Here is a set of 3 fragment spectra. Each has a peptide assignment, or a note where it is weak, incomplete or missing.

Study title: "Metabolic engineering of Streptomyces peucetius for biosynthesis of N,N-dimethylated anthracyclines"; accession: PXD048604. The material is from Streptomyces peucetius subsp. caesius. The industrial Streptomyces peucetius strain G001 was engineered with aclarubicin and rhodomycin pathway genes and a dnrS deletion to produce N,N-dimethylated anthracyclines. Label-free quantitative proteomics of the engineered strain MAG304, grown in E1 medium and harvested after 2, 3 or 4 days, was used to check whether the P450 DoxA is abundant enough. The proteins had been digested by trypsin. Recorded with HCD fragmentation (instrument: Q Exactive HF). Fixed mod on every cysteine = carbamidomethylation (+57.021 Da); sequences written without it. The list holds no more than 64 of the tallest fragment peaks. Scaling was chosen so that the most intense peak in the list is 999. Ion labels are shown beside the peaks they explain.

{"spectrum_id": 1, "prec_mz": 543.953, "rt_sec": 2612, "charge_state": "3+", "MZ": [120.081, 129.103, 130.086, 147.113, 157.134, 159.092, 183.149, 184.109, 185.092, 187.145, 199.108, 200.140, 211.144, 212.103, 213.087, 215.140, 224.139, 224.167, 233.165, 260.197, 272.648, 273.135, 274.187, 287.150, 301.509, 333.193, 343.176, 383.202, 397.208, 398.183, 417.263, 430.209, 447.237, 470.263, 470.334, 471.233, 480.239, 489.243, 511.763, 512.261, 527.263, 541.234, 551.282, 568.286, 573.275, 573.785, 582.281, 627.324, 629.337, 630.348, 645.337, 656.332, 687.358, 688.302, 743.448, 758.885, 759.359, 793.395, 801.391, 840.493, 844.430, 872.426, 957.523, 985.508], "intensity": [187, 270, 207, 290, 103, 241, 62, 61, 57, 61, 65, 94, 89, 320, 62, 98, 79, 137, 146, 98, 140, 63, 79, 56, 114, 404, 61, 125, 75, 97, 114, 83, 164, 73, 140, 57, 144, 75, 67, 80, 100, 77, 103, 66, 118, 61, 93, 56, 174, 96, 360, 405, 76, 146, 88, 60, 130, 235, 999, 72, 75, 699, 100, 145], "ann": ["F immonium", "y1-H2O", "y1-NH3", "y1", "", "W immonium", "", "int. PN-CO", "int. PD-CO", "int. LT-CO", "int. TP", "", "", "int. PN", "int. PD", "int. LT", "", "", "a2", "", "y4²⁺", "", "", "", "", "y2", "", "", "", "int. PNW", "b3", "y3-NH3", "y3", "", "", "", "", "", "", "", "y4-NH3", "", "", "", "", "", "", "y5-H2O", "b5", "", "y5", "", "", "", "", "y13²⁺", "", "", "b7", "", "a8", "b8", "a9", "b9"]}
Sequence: IFRPDGDALTPNWK
Confidence in the match: confident
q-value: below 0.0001
Organism: Streptomyces peucetius

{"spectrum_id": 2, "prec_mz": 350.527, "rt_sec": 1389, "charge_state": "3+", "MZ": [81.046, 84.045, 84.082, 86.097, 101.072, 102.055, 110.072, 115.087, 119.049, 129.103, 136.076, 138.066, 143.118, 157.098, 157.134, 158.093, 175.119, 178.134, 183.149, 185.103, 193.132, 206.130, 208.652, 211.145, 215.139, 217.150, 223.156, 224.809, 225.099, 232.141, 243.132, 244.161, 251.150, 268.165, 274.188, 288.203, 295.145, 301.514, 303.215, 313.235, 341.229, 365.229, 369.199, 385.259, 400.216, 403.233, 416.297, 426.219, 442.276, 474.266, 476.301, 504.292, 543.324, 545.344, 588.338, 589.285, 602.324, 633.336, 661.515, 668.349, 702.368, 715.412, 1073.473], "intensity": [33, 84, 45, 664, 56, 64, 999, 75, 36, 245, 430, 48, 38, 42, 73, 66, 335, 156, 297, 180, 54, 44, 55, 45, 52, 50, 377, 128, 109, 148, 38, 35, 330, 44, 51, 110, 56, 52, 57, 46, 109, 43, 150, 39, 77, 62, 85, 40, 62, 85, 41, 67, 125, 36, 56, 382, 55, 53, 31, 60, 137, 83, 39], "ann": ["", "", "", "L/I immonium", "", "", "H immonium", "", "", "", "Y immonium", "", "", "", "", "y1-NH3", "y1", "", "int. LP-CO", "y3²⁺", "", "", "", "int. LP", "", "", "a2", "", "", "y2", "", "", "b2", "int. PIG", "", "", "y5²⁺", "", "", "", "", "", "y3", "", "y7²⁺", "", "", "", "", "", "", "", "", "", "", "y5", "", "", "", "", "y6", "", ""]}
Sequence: HLPIGYHGR
Confidence in the match: confident
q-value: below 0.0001
Organism: Streptomyces peucetius

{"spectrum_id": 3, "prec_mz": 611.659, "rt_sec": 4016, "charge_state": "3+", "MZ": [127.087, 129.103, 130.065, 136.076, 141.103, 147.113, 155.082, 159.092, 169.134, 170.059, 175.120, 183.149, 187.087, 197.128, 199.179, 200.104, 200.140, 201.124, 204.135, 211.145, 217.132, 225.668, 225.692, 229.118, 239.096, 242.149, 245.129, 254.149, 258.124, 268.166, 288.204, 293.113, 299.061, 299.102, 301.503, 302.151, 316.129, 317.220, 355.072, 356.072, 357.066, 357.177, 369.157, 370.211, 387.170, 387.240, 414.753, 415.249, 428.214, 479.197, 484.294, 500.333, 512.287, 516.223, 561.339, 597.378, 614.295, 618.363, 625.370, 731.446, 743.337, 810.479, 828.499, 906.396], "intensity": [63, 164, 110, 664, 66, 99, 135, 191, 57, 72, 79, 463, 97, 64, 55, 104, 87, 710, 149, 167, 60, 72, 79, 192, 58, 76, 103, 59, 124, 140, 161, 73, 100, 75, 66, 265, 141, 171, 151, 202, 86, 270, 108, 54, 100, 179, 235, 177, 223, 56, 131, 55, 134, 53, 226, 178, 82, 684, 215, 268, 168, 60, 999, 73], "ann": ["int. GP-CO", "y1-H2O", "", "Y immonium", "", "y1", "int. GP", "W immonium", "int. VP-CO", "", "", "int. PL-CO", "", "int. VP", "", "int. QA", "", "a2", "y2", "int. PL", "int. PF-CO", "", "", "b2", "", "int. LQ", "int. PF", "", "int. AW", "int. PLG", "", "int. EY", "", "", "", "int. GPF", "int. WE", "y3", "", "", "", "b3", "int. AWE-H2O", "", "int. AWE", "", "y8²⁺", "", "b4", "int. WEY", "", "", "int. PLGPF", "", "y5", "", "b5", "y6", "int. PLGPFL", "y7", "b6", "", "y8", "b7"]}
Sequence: DLQAWEYVPLGPFLGK
Confidence in the match: possible
Close rivals: DIQAWEYVPLGPFLGK, possible